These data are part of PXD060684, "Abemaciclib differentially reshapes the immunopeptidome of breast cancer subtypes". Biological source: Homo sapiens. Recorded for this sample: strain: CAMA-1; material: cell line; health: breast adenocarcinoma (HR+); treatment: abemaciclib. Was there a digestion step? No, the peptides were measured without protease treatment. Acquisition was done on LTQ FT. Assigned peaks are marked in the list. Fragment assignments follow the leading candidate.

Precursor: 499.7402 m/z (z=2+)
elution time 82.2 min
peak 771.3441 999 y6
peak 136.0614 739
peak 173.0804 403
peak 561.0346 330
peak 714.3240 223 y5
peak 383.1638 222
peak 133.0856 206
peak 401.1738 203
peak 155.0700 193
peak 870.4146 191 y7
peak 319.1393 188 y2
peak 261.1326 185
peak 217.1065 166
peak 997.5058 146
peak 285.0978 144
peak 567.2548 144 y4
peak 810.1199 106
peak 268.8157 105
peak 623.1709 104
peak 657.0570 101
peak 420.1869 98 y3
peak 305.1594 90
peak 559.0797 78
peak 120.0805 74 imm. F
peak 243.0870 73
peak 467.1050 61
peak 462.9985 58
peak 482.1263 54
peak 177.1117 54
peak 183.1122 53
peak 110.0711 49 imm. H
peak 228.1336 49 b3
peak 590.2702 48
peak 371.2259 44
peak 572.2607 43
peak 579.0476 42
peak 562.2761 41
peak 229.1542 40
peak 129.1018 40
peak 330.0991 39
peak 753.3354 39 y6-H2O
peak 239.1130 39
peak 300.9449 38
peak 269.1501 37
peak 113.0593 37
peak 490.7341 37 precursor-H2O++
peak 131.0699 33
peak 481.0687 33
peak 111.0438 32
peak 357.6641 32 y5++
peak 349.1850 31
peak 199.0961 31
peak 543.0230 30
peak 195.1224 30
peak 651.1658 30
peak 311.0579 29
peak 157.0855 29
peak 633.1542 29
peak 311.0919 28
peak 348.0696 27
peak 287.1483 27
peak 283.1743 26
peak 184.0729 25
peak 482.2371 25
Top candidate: GAVGFFTHY [0.99]
Mods: none | Theoretical neutral mass: 997.4658 Da | Bonds covered: 6 of 8 | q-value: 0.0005 | Source protein: Pecanex-like protein 3 (PCNX3, Q9H6A9) | Residues: 1088-1096 | Species: Homo sapiens | Measured neutral mass: 997.466 Da | Order not fixed by the main ion series: G1-A2, H8-Y9